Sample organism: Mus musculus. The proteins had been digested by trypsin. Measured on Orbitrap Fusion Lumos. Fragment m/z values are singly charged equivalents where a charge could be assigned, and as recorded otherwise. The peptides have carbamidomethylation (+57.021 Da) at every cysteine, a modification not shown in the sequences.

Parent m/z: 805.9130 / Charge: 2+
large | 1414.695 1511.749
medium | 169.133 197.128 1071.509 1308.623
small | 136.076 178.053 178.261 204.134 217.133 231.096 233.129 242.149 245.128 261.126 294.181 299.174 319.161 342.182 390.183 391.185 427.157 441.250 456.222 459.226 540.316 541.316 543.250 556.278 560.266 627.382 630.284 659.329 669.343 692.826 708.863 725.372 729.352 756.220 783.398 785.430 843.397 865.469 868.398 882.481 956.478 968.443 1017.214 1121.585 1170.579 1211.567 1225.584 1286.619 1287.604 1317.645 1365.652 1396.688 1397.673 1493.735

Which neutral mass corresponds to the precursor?
1609.811 Da, where the mass equals 2 times (m/z − 1.00728).

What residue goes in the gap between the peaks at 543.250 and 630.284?
Measured gap 87.034 versus residue mass 87.032: a match to serine (S).

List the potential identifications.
{"VPPFVDLNVSSHDGK": 0.99}

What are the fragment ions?
y2 204.134
y3 319.161
y4 456.222
y5 543.250
y6 630.284
y7 729.352
y8 843.397
y9 956.478
y10 1071.509
y11 1170.579
y12 1317.645
y12^2 659.329
y13 1414.695
y14 1511.749
b2 197.128
b3 294.181
b4 441.250
b5 540.316
b8 882.481
y13-H2O 1396.688
y13-NH3 1397.673
y14-H2O 1493.735
a2 169.133
internal PF-CO 217.133
internal PF 245.128
internal PPF 342.182
internal SSHD 427.157
internal PFVD 459.226
internal PPFVD 556.278

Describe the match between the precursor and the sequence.
The calculated m/z comes out at 805.9123, for an error of +0.9 ppm.

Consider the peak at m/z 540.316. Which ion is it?
m/z 540.316 is assigned as b5, that is, the first 5 residues (VPPFV), charge 1+.

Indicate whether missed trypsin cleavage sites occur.
There are none.

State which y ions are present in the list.
y2, y3, y4, y5, y6, y7, y8, y9, y10, y11, y12, y13 and y14.